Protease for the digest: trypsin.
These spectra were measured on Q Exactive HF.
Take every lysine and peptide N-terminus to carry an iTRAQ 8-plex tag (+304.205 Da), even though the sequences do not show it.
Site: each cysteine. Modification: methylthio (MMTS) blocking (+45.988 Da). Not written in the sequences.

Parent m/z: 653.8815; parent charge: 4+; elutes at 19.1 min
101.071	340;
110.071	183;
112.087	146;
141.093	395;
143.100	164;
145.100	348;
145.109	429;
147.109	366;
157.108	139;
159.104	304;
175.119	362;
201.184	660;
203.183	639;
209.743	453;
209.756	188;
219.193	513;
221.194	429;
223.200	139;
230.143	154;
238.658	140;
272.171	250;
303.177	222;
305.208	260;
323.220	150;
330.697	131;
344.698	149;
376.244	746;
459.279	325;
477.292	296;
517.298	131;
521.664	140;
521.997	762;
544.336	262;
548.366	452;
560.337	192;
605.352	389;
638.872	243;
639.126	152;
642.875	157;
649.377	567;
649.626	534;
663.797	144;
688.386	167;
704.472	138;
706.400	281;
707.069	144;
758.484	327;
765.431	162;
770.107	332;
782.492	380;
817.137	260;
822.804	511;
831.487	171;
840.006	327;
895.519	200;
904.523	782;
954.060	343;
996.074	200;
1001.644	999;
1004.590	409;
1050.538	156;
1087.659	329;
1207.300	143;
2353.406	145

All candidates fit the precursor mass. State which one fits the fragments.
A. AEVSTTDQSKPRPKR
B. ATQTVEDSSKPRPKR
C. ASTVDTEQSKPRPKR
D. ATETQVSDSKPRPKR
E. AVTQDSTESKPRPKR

B (ATQTVEDSSKPRPKR). Match counts for b and y ions: 3 for A, 13 for B, 3 for C, 6 for D and 3 for E.

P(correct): 0.90
Peak labels:
imm Q: 101.071
imm R-NH3: 112.087
y(1)-H2O: 157.108
y(1): 175.119
intact tag: 305.208
b(1): 376.244
b(2)-H2O: 459.279
b(2): 477.292
y(8)³⁺: 521.997
y(9)³⁺: 560.337
b(3): 605.352
parent-H2O⁴⁺: 649.377
parent-NH3⁴⁺: 649.626
b(4)-H2O: 688.386
y(3): 704.472
b(4): 706.400
y(8)²⁺: 782.492
y(9)-NH3²⁺: 831.487
y(9)²⁺: 840.006
y(10)-H2O²⁺: 895.519
y(10)²⁺: 904.523
y(11)²⁺: 954.060
y(12)-NH3²⁺: 996.074
y(12)²⁺: 1004.590